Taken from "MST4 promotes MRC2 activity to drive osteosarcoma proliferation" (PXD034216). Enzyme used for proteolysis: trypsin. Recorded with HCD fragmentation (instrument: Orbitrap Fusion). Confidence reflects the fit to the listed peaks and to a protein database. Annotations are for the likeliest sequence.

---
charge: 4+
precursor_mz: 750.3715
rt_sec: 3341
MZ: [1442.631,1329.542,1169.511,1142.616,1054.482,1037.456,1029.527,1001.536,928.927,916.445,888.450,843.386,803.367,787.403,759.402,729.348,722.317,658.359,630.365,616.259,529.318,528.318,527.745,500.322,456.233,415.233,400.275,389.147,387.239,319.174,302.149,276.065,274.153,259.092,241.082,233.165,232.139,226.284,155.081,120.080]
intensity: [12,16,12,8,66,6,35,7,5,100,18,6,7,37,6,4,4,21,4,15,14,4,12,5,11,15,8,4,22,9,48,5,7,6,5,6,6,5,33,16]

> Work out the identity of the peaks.
232.139 y2 +GR | 319.174 y3 +S | 456.233 y4 +H | 616.259 y5 +C(+57.02) | 729.348 y6 +L | 843.386 y7 +N | 1054.482 y9 +PN | 527.745 y9^2+ | 1169.511 y10 +D | 1329.542 y11 +C(+57.02) | 1442.631 y12 +L | 928.927 y16^2+ | 400.275 b2 +(+229.16)-GI | 529.318 b3 +E | 658.359 b4 +E | 787.403 b5 +E | 916.445 b6 +E | 1029.527 b7 +I | 1142.616 b8 +L | 302.149 y3-NH3 | 1037.456 y9-NH3 | 630.365 a4 | 759.402 a5 | 888.450 a6 | 1001.536 a7 | 155.081 int. PG | 241.082 int. EE-H2O | 259.092 int. EE | 276.065 int. C(+57.02)D | 389.147 int. LC(+57.02)D | 415.233 int. LPGF | 528.318 int. PGFIL | 120.080 immonium F

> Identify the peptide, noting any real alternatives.
(+229.16)-GIEEEEILPGFILC(+57.02)DPNNLC(+57.02)HSGR, probability 99%

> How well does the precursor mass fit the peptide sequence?
Calculated m/z: 750.3705; error: +1.4 ppm.

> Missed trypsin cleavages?
None present.

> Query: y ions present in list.
y2, y3, y4, y5, y6, y7, y9, y10, y11, y12 and y16.